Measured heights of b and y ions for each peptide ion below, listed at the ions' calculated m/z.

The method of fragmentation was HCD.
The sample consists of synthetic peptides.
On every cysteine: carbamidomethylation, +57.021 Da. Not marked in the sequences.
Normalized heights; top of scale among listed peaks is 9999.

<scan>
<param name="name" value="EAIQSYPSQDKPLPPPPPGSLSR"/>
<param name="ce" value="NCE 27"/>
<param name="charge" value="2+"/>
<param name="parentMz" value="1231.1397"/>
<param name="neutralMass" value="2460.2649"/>
<mz>175.1190 201.0870 262.1510 314.1711 442.2296 462.2671 529.2617 616.3413 671.8957 692.3250 713.3940 810.4468 885.4809 907.4996 967.0125 1004.5524 1010.5286 1074.5579 1117.6365 1119.4952 1131.0999 1166.6184 1214.6892 1247.5902 1342.7842 1457.7271 1554.7799 1769.9545</mz>
<i>500 200 200 200 200 200 300 500 300 800 1000 1400 3000 2199 1000 9999 900 700 300 800 500 500 3501 500 1899 3701 300 1800</i>
<label>"y1" "b2" "y2" "b3" "b4" "y4" "b5" "y6" "y13²⁺" "b6" "y7" "y8" "y17²⁺" "y9" "y18²⁺" "y10" "y19²⁺" "y20²⁺" "y11" "b10" "y21²⁺" "y22²⁺" "y12" "b11" "y13" "b13" "b14" "y17"</label>
</scan>

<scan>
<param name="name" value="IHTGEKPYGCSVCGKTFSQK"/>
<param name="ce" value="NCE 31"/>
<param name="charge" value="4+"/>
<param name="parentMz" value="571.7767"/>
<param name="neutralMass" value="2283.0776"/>
<mz>147.1128 251.1503 275.1714 305.6634 352.1979 362.2034 369.7109 382.2085 463.7402 478.2369 492.2509 509.2718 516.2308 527.7711 538.2620 540.2499 571.2872 572.2662 582.9482 610.3195 615.7822 625.9625 644.9696 651.3025 665.3165 666.3569 670.6451 678.6522 679.8132 713.3313 724.3384 738.4145 745.3318 761.3448 773.8425 795.4359 809.8713 873.9188 938.4400 955.4666 966.9507 1017.4746 1054.5350 1141.5670</mz>
<i>1999 9999 300 200 1100 1200 100 200 200 1200 200 900 100 400 700 3798 1100 7699 600 2800 600 200 1200 700 500 600 500 7797 2600 300 1000 300 200 1500 200 1899 4499 300 600 2600 300 100 300 300</i>
<label>"y1" "b2" "y2" "y5²⁺" "b3" "y3" "y6²⁺" "b7²⁺" "b8²⁺" "y8²⁺" "b9²⁺" "y4" "b14³⁺" "y9²⁺" "b5" "y14³⁺" "y10²⁺" "b10²⁺" "y15³⁺" "y5" "b11²⁺" "y16³⁺" "y17³⁺" "y11²⁺" "b12²⁺" "b6" "b18³⁺" "y18³⁺" "y12²⁺" "b19³⁺" "y19³⁺" "y6" "b13²⁺" "y13²⁺" "b14²⁺" "y7" "y14²⁺" "y15²⁺" "y16²⁺" "y8" "y17²⁺" "y18²⁺" "y9" "y10"</label>
</scan>

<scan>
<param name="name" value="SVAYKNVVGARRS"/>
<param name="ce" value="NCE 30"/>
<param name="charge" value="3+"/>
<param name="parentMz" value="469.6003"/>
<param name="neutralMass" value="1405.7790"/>
<mz>106.0499 187.1077 258.1448 429.7488 493.7963 575.3280 610.8466 660.3807</mz>
<i>200 1400 400 700 1700 2600 9999 200</i>
<label>"y1" "b2" "b3" "y8²⁺" "y9²⁺" "y10²⁺" "y11²⁺" "y12²⁺"</label>
</scan>

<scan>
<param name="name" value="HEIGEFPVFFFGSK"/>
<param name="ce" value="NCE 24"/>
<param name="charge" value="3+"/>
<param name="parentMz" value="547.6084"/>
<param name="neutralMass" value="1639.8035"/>
<mz>234.1448 267.1088 283.6321 291.1663 357.1663 366.6894 380.1928 405.6927 437.2143 438.2347 455.2269 464.7500 538.2842 566.2569 585.3031 713.3253 732.3715 831.4399 909.4465 928.4927</mz>
<i>100 500 100 400 600 500 300 2199 300 900 200 8300 500 5297 1700 9999 7299 1999 1000 2600</i>
<label>"y2" "b2" "b5²⁺" "y3" "b6²⁺" "y6²⁺" "b3" "b7²⁺" "b4" "y4" "b8²⁺" "y8²⁺" "y9²⁺" "b5" "y5" "b6" "y6" "y7" "b8" "y8"</label>
</scan>

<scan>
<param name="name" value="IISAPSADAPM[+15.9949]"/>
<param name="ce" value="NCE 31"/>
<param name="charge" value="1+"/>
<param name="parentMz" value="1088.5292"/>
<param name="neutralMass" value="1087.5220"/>
<mz>166.0532 227.1754 263.1060 314.2074 334.1431 385.2445 449.1701 482.2973 520.2072 569.3293 704.2920 755.3934 775.3291 826.4305 862.3611</mz>
<i>500 700 9999 400 1600 300 100 200 200 100 3601 500 500 600 100</i>
<label>"y1" "b2" "y2" "b3" "y3" "b4" "y4" "b5" "y5" "b6" "y7" "b8" "y8" "b9" "y9"</label>
</scan>

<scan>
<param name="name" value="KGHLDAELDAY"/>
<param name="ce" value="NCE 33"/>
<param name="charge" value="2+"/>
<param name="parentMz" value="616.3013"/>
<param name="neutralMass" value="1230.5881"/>
<mz>182.0812 186.1237 253.1183 311.6690 323.1826 368.1452 376.1903 432.7323 436.2667 481.2293 490.2458 525.7643 551.2936 622.3307 751.3734 864.4574 979.4843 1050.5215</mz>
<i>9999 300 3100 400 900 200 2199 1600 1600 800 4699 300 1500 1600 6298 2600 6899 3401</i>
<label>"y1" "b2" "y2" "b6²⁺" "b3" "y3" "b7²⁺" "b8²⁺" "b4" "y4" "b9²⁺" "b10²⁺" "b5" "b6" "b7" "b8" "b9" "b10"</label>
</scan>

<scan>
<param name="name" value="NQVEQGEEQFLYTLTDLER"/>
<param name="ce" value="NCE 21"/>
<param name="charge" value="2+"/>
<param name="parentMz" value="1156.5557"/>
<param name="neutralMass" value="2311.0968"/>
<mz>175.1190 243.1088 304.1616 342.1772 417.2456 471.2198 532.2725 599.2784 633.3203 656.2998 746.4043 785.3424 847.4520 914.3850 921.4494 985.9707 1010.5153 1035.5049 1042.4436 1099.5342 1123.5994 1189.5120 1270.6677 1302.5961 1398.7263 1465.6594 1527.7689 1566.7070 1656.8115 1679.7911 1713.8330 1780.8389 1841.8916 1895.8657 1970.9342</mz>
<i>1899 4899 1600 5097 1899 3701 2900 3100 5800 900 3501 2199 9999 2199 600 1100 8900 2700 2300 500 4399 2900 3401 3798 2199 3401 1899 1000 700 800 3100 500 1400 300 1800</i>
<label>"y1" "b2" "y2" "b3" "y3" "b4" "y4" "b5" "y5" "b6" "y6" "b7" "y7" "b8" "y15²⁺" "y16²⁺" "y8" "y17²⁺" "b9" "y18²⁺" "y9" "b10" "y10" "b11" "y11" "b12" "y12" "b13" "y13" "b14" "y14" "b15" "y15" "b16" "y16"</label>
</scan>

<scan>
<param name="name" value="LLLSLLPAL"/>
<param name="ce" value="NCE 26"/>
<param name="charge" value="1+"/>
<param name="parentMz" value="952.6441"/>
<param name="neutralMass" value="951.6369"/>
<mz>227.1754 300.1918 340.2595 413.2758 427.2915 540.3755 653.4596 726.4760 750.5124 821.5495</mz>
<i>800 3300 1500 2099 4599 9999 4699 100 200 400</i>
<label>"b2" "y3" "b3" "y4" "b4" "b5" "b6" "y7" "b7" "b8"</label>
</scan>

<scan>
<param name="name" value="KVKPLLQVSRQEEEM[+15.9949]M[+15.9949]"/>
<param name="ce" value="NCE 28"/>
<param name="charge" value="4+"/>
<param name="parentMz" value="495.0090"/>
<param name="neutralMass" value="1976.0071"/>
<mz>166.0532 228.1707 283.7049 313.0887 340.2469 356.2656 404.2762 453.8104 469.6208 512.6350 555.6492 566.4025 604.6610 679.4865 703.9276 768.4489 807.5451 832.9702</mz>
<i>9301 1000 300 1300 1100 500 1400 500 900 3999 9999 700 2300 700 700 2800 400 5898</i>
<label>"y1" "b2" "b5²⁺" "y2" "b6²⁺" "b3" "b7²⁺" "b8²⁺" "b12³⁺" "b13³⁺" "b14³⁺" "b5" "b15³⁺" "b6" "b12²⁺" "b13²⁺" "b7" "b14²⁺"</label>
</scan>

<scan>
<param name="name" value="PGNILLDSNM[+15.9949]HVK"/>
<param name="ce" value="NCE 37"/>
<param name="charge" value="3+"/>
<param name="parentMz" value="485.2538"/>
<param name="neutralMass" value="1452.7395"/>
<mz>147.1128 155.0815 246.1812 269.1244 366.1789 382.2085 383.2401 495.2926 530.2755 644.3185 731.3505 846.3774 959.4615 1072.5455</mz>
<i>3100 2500 1100 9901 900 9999 1899 2900 1300 800 1800 1999 900 400</i>
<label>"y1" "b2" "y2" "b3" "y6²⁺" "b4" "y3" "b5" "y4" "y5" "y6" "y7" "y8" "y9"</label>
</scan>